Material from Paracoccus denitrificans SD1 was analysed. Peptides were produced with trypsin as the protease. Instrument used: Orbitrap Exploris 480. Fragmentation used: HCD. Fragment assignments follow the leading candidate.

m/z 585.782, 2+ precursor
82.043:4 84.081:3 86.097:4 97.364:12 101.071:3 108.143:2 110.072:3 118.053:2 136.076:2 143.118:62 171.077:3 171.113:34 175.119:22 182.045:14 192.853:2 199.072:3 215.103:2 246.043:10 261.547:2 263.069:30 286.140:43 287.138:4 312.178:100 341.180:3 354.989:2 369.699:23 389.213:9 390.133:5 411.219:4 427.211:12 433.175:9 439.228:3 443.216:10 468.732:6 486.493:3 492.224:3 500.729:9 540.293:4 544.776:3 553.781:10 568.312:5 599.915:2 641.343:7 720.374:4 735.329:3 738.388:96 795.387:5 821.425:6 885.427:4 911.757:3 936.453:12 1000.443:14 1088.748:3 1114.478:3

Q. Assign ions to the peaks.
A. 175.119: y1 +R; 312.178: y2 +H; 427.211: y3 +D; 540.293: y4 +I; 641.343: y5 +T; 738.388: y6 +P; 369.699: y6^2+; 885.427: y7 +M[Oxidation]; 443.216: y7^2+; 1000.443: y8 +D; 500.729: y8^2+; 171.113: b2 +AV; 286.140: b3 +D; 433.175: b4 +M[Oxidation]; 720.374: y6-H2O; 821.425: y7-CH4SO; 411.219: y7-CH4SO^2+; 936.453: y8-CH4SO; 468.732: y8-CH4SO^2+; 795.387: b8-CH4SO; 143.118: a2; 553.781: precursor-CH4SO^2+; 215.103: VD internal; 263.069: DM[Oxidation] internal; 86.097: imm L/I; 110.072: imm H

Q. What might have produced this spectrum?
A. AVDM[Oxidation]PTIDHR
Estimated confidence: firm, 99%

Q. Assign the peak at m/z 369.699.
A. The ion observed at m/z 369.699 is y6^2+. It represents the last 6 residues (PTIDHR), charge 2+.

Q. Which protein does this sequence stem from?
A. L-aspartate--glyoxylate aminotransferase (bhcA, A1B8Z3), residues 22 to 31.

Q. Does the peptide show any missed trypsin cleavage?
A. No.